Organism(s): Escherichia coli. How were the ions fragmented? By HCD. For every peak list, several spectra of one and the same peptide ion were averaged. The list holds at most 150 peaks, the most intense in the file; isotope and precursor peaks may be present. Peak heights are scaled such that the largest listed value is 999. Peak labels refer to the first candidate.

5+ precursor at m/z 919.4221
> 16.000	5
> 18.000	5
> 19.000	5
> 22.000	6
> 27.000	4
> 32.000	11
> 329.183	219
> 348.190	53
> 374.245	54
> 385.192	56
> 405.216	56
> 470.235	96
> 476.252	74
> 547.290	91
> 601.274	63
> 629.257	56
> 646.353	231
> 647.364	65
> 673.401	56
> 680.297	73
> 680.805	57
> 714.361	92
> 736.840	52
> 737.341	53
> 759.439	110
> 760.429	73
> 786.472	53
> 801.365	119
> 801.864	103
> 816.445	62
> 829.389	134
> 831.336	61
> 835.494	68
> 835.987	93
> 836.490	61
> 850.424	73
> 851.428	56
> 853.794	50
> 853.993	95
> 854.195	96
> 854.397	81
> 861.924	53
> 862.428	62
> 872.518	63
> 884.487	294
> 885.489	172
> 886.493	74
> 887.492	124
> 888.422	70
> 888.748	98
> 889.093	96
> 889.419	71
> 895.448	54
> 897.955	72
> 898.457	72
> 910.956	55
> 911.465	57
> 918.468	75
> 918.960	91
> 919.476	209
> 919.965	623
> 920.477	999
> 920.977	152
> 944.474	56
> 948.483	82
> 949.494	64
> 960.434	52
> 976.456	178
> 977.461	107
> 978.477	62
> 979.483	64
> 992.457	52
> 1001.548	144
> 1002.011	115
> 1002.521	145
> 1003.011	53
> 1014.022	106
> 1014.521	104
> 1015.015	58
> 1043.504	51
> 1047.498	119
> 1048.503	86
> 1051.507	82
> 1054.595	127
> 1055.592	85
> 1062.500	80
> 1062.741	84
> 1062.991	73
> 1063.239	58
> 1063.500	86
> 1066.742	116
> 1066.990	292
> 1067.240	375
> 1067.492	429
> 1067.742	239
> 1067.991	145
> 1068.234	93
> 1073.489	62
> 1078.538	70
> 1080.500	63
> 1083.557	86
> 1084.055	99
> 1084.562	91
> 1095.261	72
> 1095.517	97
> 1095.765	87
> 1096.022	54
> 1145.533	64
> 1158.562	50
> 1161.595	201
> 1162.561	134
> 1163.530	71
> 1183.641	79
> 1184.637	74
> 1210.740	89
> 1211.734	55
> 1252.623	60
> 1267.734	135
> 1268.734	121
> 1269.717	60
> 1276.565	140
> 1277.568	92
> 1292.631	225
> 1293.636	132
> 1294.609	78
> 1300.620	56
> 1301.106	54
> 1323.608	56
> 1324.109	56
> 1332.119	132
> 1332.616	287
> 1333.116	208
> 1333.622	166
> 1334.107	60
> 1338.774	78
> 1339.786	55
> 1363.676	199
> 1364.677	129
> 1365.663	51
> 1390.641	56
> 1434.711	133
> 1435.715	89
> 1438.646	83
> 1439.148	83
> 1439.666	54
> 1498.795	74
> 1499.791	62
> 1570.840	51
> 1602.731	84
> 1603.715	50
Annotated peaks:
329.183 → b3
470.235 → y4
601.274 → y5
714.361 → y6
829.389 → y7
853.794 → y38^5
853.993 → y38^5 isotope
854.195 → y38^5 2nd isotope
854.397 → y38^5 3rd isotope
976.456 → y8
977.461 → y8 isotope
978.477 → y8 2nd isotope
979.483 → y8 3rd isotope
1047.498 → y9
1048.503 → y9 isotope
1145.533 → y30^3
1300.620 → y23-64^2
1301.106 → y23-64^2 isotope
1323.608 → y23-18^2
1324.109 → y23-18^2 isotope
1332.616 → y23^2
1333.116 → y23^2 isotope
1333.622 → y23^2 2nd isotope
1334.107 → y23^2 3rd isotope
1390.641 → y12
Peptide call: SQLPGMVEDAMKGDIDLEPFVTHTM[Oxidation]SLDEIN[Deamidated]DAFDLMHEGK, 70%; else SQLPGMVEDAM[Oxidation]KGDIDLEPFVTHTMSLDEIN[Deamidated]DAFDLMHEGK, 10%; else SQLPGM[Oxidation]VEDAMKGDIDLEPFVTHTMSLDEIN[Deamidated]DAFDLMHEGK, 10%
Source protein: S-(hydroxymethyl)glutathione dehydrogenase (frmA, P25437) | Protein positions: 321-361 | Protein's organism: Escherichia coli